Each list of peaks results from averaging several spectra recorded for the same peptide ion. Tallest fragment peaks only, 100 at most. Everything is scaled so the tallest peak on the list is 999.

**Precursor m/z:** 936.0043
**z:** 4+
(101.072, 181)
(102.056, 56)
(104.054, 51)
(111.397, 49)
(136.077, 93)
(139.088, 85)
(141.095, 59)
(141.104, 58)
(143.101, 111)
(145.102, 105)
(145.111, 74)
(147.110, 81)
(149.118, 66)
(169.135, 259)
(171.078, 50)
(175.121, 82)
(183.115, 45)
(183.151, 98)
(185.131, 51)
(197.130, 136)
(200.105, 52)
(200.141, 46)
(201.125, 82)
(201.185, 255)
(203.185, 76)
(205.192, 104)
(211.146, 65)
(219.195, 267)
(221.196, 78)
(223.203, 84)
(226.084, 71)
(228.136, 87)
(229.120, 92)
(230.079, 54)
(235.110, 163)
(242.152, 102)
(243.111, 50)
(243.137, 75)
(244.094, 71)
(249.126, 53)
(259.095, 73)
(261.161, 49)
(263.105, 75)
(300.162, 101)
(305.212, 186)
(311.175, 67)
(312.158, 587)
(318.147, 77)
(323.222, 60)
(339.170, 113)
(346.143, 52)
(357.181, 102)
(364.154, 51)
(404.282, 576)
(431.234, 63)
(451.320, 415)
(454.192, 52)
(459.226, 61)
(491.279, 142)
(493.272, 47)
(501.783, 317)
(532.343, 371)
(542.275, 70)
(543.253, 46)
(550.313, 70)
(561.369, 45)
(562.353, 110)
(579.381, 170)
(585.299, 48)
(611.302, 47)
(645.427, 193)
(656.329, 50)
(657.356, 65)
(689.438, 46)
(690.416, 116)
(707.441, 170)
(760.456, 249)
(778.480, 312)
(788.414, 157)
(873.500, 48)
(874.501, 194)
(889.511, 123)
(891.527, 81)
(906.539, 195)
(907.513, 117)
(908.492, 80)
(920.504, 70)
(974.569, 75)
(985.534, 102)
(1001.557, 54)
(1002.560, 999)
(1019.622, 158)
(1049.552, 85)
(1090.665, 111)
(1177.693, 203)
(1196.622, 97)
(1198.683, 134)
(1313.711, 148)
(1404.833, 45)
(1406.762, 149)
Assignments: y1 +K[iTRAQ8plex] = 451.320, y2 +Q = 579.381, y3 +Q = 707.441, y4 +A = 778.480, y5 +Q = 906.539, y6 +L = 1019.622, y7 +A = 1090.665, y8 +S = 1177.693, y10 +NL = 1404.833, b1 +[iTRAQ8plex]-V = 404.282, b2 +Q = 532.343, b3 +L = 645.427, b4 +D = 760.456, b5 +N = 874.501, b6 +Q = 1002.560, b8 +PV = 1198.683, b9 +D = 1313.711, y2-H2O = 561.369, y2-NH3 = 562.353, y3-H2O = 689.438, y3-NH3 = 690.416, y5-NH3 = 889.511, y14-NH3^2 = 908.492, b6-NH3 = 985.534, a6 = 974.569, PV-CO internal = 169.135, LS-H2O internal = 183.115, LA internal = 185.131, PV internal = 197.130, QA internal = 200.105, NL-CO internal = 200.141, LS internal = 201.125, EN-H2O internal = 226.084, NL internal = 228.136, LD internal = 229.120, DN internal = 230.079, SF internal = 235.110, QL internal = 242.152, NQ internal = 243.111, LE internal = 243.137, EN internal = 244.094, FT internal = 249.126, FL internal = 261.161, DF internal = 263.105, LAD internal = 300.162, PVD internal = 312.158, DFT-H2O internal = 346.143, QLD internal = 357.181, DFT internal = 364.154, PVDF internal = 459.226, Q immonium = 101.072, E immonium = 102.056, whole tag = 305.212
Possible peptides:
1. [iTRAQ8plex]-VQLDNQPVDFTSFLADLENLSALQAQQK[iTRAQ8plex] | 99%
Share of listed intensity explained: 66% | Bonds covered: 17 of 27 | From protein: Aerobic respiration control sensor protein ArcB (arcB, P0AEC3) | Location: 349-376 | Organism: Escherichia coli | Order taken from the database: P7-V8, F10-E18, N19-L20

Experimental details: Source organism: Escherichia coli. Fragmentation technique: HCD.